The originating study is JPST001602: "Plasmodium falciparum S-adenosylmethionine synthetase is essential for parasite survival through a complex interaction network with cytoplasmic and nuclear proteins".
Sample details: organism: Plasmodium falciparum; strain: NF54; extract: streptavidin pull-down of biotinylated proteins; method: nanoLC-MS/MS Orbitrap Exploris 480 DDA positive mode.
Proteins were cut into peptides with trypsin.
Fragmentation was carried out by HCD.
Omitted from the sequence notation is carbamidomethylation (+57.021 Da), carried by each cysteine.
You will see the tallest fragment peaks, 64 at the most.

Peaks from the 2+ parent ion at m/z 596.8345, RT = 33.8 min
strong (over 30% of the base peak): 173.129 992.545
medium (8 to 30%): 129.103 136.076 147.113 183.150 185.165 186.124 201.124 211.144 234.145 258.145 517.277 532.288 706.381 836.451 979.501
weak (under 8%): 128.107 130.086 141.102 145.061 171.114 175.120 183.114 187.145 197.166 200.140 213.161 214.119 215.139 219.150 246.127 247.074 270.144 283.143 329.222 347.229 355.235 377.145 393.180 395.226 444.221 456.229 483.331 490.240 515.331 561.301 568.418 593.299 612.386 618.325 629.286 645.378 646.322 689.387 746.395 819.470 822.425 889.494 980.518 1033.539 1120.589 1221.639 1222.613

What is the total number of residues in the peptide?
11 amino acid residues.

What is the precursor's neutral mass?
That works out to 1191.654 Da: (m/z − 1.00728) × 2.

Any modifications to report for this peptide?
Modifications to report: none.

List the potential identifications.
SIGVFDNIISK
Confidence: near certain, 99%

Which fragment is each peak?
147.113 (y1), 234.145 (y2), 347.229 (y3), 689.387 (y6), 836.451 (y7), 992.545 (y9), 201.124 (b2), 258.145 (b3), 129.103 (y1-H2O), 130.086 (y1-NH3), 329.222 (y3-H2O), 183.114 (b2-H2O), 173.129 (a2), 377.145 (internal FDN)

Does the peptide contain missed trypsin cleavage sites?
The peptide contains none.

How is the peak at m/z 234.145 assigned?
The ion observed at m/z 234.145 is y2. It represents the last 2 residues (SK), charge 1+.